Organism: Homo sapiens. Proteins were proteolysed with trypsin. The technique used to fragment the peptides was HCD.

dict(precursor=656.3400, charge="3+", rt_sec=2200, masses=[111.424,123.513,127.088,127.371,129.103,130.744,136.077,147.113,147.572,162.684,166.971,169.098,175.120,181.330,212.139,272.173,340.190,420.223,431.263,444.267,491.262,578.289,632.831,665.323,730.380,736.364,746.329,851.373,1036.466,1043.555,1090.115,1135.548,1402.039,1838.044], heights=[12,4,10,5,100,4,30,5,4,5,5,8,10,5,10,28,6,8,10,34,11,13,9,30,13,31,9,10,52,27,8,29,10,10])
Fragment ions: 175.120 is y1 +R, 420.223 is y4 +GST, 491.262 is y5 +A, 578.289 is y6 +S, 665.323 is y7 +S, 736.364 is y8 +A, 851.373 is y9 +D, 1036.466 is y11 +GQ, 1135.548 is y12 +V, 444.267 is b4, 730.380 is b14-NH3(2+)
Proposed peptide: AMKILM(ox)KVGQDASSAGSTR 85%; else another sequence or form 15%
Modified residues: oxidation on M6 | Elemental formula: C80H143N25O28S2 | Calculated mass: 1965.9976 Da | Precursor mass error: +0.3 ppm | Share of listed intensity explained: 42% | Cleavages seen: 10 of 18 | Protein: Ephrin-B2 (EFNB2, P52799) | Position in protein: 157-175 | Protein's organism: Homo sapiens | Order taken from the database: A1-I4, L5-K7, G9-Q10, G16-T18